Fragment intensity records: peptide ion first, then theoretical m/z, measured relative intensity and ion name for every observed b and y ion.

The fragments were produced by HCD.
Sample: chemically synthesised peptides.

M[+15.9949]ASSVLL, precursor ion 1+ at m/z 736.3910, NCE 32
219.080 / 100 = b2
245.186 / 8 = y2
306.112 / 48 = b3
393.144 / 16 = b4
492.212 / 16 = b5
605.296 / 6 = b6

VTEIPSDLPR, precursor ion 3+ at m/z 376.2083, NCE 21
136.589 / 18 = y2²⁺
201.123 / 71 = b2
272.172 / 100 = y2
330.166 / 35 = b3
342.687 / 18 = y6²⁺
385.256 / 65 = y3
399.229 / 18 = y7²⁺
443.250 / 24 = b4
500.283 / 18 = y4
587.315 / 18 = y5
684.367 / 76 = y6
797.452 / 12 = y7

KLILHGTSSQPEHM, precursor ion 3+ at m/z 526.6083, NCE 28
150.058 / 9 = y1
242.186 / 8 = b2
257.110 / 11 = y4²⁺
287.117 / 54 = y2
303.210 / 31 = b5²⁺
321.139 / 2 = y5²⁺
331.721 / 19 = b6²⁺
355.270 / 5 = b3
364.655 / 2 = y6²⁺
382.245 / 27 = b7²⁺
416.160 / 4 = y3
425.761 / 11 = b8²⁺
458.695 / 2 = y8²⁺
468.354 / 18 = b4
469.277 / 12 = b9²⁺
487.206 / 2 = y9²⁺
513.213 / 100 = y4
533.306 / 35 = b10²⁺
555.735 / 38 = y10²⁺
581.833 / 4 = b11²⁺
605.413 / 16 = b5
612.277 / 19 = y11²⁺
641.271 / 5 = y5
646.354 / 24 = b12²⁺
662.435 / 2 = b6
668.819 / 52 = y12²⁺
714.883 / 8 = b13²⁺
725.361 / 83 = y13²⁺
728.303 / 18 = y6
763.482 / 3 = b7
815.335 / 23 = y7
850.515 / 3 = b8
916.383 / 10 = y8
973.404 / 24 = y9
1065.605 / 6 = b10
1110.463 / 3 = y10
1223.547 / 1 = y11

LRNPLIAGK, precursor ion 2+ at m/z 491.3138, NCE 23
147.113 / 36 = y1
204.134 / 75 = y2
270.192 / 6 = b2
275.171 / 79 = y3
297.690 / 4 = b5²⁺
354.232 / 5 = b6²⁺
384.235 / 12 = b3
388.255 / 21 = y4
389.750 / 5 = b7²⁺
418.261 / 3 = b8²⁺
434.772 / 4 = y8²⁺
594.372 / 36 = b5
598.392 / 14 = y6
707.456 / 100 = b6
712.435 / 15 = y7
778.493 / 96 = b7
835.515 / 59 = b8

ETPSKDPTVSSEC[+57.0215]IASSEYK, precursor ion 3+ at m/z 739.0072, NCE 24
147.113 / 7 = y1
231.098 / 34 = b2
310.176 / 16 = y2
399.206 / 2 = y7²⁺
415.182 / 1 = b4
439.219 / 4 = y3
478.240 / 4 = b9²⁺
479.221 / 15 = y8²⁺
521.756 / 2 = b10²⁺
526.251 / 16 = y4
543.742 / 5 = y9²⁺
565.272 / 3 = b11²⁺
587.258 / 9 = y10²⁺
613.283 / 49 = y5
629.794 / 5 = b12²⁺
630.774 / 11 = y11²⁺
658.304 / 3 = b6
680.308 / 5 = y12²⁺
684.320 / 100 = y6
709.809 / 5 = b13²⁺
730.832 / 4 = y13²⁺
766.351 / 4 = b14²⁺
779.359 / 3 = y14²⁺
797.404 / 43 = y7
801.869 / 4 = b15²⁺
836.872 / 2 = y15²⁺
845.385 / 2 = b16²⁺
856.405 / 8 = b8
900.920 / 2 = y16²⁺
944.436 / 4 = y17²⁺
953.423 / 2 = b18²⁺
955.473 / 13 = b9
957.435 / 66 = y8
992.962 / 98 = y18²⁺
1034.954 / 1 = b19²⁺
1042.505 / 5 = b10
1043.486 / 3 = y19²⁺
1086.477 / 21 = y9
1129.537 / 3 = b11
1173.509 / 17 = y10
1258.580 / 4 = b12
1260.541 / 30 = y11
1359.610 / 2 = y12
1418.610 / 1 = b13
1557.710 / 3 = y14

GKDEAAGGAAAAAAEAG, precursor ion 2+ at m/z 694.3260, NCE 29
147.076 / 35 = y2
186.124 / 11 = b2
276.119 / 19 = y3
301.151 / 6 = b3
347.156 / 10 = y4
414.696 / 10 = b10²⁺
418.193 / 7 = y5
430.193 / 8 = b4
450.215 / 48 = b11²⁺
485.733 / 89 = b12²⁺
489.230 / 5 = y6
501.230 / 23 = b5
521.252 / 100 = b13²⁺
556.770 / 44 = b14²⁺
560.267 / 4 = y7
572.267 / 39 = b6
621.291 / 35 = b15²⁺
629.289 / 12 = b7
631.305 / 2 = y8
656.810 / 8 = b16²⁺
686.310 / 13 = b8
757.348 / 24 = b9
828.385 / 33 = b10
899.422 / 49 = b11
970.459 / 71 = b12
1041.496 / 77 = b13
1112.533 / 56 = b14
1241.576 / 22 = b15

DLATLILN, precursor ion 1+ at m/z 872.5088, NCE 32
133.061 / 7 = y1
229.118 / 48 = b2
246.145 / 17 = y2
300.155 / 43 = b3
359.229 / 7 = y3
401.203 / 89 = b4
514.287 / 100 = b5
627.371 / 35 = b6

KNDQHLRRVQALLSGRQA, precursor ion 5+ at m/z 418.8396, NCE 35
218.114 / 5 = y2
243.145 / 1 = b2
259.638 / 8 = y5²⁺
358.172 / 8 = b3
374.215 / 10 = y3
425.906 / 17 = b10³⁺
431.236 / 68 = y4
449.585 / 47 = b11³⁺
472.270 / 34 = y9²⁺
487.280 / 46 = b12³⁺
518.268 / 100 = y5
524.792 / 2 = b8²⁺
524.974 / 6 = b13³⁺
572.992 / 4 = b15³⁺
616.682 / 2 = y16³⁺
625.026 / 5 = b16³⁺
631.352 / 7 = y6
638.355 / 7 = b10²⁺
673.874 / 28 = b11²⁺
730.416 / 21 = b12²⁺

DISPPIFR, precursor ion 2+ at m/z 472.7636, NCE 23
175.119 / 2 = y1
229.118 / 32 = b2
266.666 / 2 = y4²⁺
315.192 / 47 = y5²⁺
316.150 / 15 = b3
358.708 / 36 = y6²⁺
532.324 / 19 = y4
629.377 / 45 = y5
716.409 / 100 = y6

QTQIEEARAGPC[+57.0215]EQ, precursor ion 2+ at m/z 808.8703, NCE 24
147.076 / 10 = y1
230.114 / 14 = b2
276.119 / 6 = y2
358.172 / 15 = b3
436.150 / 2 = y3
471.256 / 11 = b4
533.202 / 31 = y4
573.746 / 1 = y10²⁺
590.224 / 20 = y5
600.299 / 5 = b5
630.288 / 2 = y11²⁺
661.261 / 17 = y6
671.314 / 3 = b12²⁺
694.317 / 7 = y12²⁺
729.341 / 4 = b6
735.836 / 11 = b13²⁺
744.841 / 3 = y13²⁺
800.378 / 100 = b7
817.362 / 24 = y7
888.399 / 26 = y8
956.480 / 12 = b8
1017.442 / 32 = y9
1027.517 / 9 = b9
1084.538 / 13 = b10
1146.484 / 60 = y10
1259.568 / 26 = y11
1341.622 / 3 = b12
1387.627 / 14 = y12
1470.664 / 3 = b13
1488.675 / 2 = y13

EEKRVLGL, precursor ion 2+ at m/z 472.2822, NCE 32
132.102 / 83 = y1
189.123 / 100 = y2
259.092 / 10 = b2
302.207 / 12 = y3
343.240 / 42 = y6²⁺
378.224 / 15 = b6²⁺
406.735 / 88 = b7²⁺
407.761 / 23 = y7²⁺
543.289 / 29 = b4
557.377 / 46 = y5
642.357 / 37 = b5
685.472 / 63 = y6
755.441 / 25 = b6
812.462 / 50 = b7
814.515 / 13 = y7

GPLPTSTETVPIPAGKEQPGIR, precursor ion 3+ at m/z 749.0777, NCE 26
155.081 / 32 = b2
268.166 / 21 = b3
365.218 / 3 = b4
442.277 / 3 = y4
442.751 / 1 = y8²⁺
466.266 / 3 = b5
526.796 / 41 = y10²⁺
553.298 / 1 = b6
570.336 / 3 = y5
631.864 / 17 = y12²⁺
654.346 / 9 = b7
681.399 / 4 = y13²⁺
699.378 / 3 = y6
731.922 / 9 = y14²⁺
796.444 / 8 = y15²⁺
846.968 / 10 = y16²⁺
884.495 / 4 = y8
890.484 / 19 = y17²⁺
941.007 / 14 = y18²⁺
955.532 / 3 = y9
983.504 / 6 = b10
989.534 / 100 = y19²⁺
1046.076 / 9 = y20²⁺
1052.585 / 23 = y10
1193.641 / 4 = b12
1262.722 / 17 = y12